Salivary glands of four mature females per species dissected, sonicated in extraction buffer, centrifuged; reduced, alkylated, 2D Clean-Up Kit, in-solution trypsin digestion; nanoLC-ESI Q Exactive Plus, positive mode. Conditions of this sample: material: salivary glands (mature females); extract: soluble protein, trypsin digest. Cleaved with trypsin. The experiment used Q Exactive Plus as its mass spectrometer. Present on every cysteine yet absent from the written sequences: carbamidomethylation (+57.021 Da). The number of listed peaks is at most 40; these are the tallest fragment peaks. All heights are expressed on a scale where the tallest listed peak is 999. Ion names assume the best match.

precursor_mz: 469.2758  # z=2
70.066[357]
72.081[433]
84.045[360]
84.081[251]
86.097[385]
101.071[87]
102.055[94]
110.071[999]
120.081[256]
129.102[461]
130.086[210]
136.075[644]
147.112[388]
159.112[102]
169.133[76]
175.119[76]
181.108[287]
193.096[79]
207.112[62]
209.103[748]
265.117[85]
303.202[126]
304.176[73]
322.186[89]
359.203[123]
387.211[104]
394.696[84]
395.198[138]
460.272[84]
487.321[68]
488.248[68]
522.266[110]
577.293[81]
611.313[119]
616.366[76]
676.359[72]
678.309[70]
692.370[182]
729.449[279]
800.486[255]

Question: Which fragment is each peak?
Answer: 110.07 imm. H | 209.10 b2 | 129.10 y1-H2O | 72.08 imm. V | 147.11 y1 | 86.10 imm. L/I | 84.05 imm. E-H2O | 181.11 a2 | 729.45 y7 | 800.49 y8 | 84.08 imm. K-NH3 | 130.09 y1-NH3 | 692.37 b7 | 303.20 y3 | 522.27 b5 | 102.06 imm. E | 322.19 b3 | 460.27 parent-H2O++ | 616.37 y6 | 304.18 b3-H2O | 487.32 y5

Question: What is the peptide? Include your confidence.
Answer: HALEALGVK [0.99]

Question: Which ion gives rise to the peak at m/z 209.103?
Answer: Peak m/z 209.103 -> b2: the first 2 residues (HA), charge 1+.

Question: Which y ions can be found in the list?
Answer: y1, y3, y5, y6, y7 and y8.

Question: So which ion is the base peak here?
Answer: mz=110.071; ion=imm. H; description=the immonium ion of histidine